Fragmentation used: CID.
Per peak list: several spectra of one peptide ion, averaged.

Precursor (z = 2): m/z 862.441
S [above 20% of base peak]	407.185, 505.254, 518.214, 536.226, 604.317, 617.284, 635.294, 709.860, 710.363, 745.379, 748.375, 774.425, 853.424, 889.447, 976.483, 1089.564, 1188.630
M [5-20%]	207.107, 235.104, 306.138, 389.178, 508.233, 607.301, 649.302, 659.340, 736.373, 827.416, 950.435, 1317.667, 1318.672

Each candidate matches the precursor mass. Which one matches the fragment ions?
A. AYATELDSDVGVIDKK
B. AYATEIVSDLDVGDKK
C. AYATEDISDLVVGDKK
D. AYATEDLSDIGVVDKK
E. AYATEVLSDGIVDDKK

E, peptide AYATEVLSDGIVDDKK. Matched b and y ions by option: 10 for A, 15 for B, 9 for C, 9 for D and 18 for E.

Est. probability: 99%
What each peak is: a2 = 207.107, b2 = 235.104, b3 = 306.138, b4-18 = 389.178, b4 = 407.185, y4 = 505.254, a5 = 508.233, b5-18 = 518.214, b5 = 536.226, y5 = 604.317, a6 = 607.301, b6-18 = 617.284, b6 = 635.294, y12^2+ = 659.340, y13^2+ = 709.860, y13^2+ isotope = 710.363, y14-18^2+ = 736.373, y14^2+ = 745.379, b7 = 748.375, y7 = 774.425, precursor-18^2+ = 853.424, y8 = 889.447, b9 = 950.435, y9 = 976.483, y10 = 1089.564, y11 = 1188.630, y12 = 1317.667, y12 isotope = 1318.672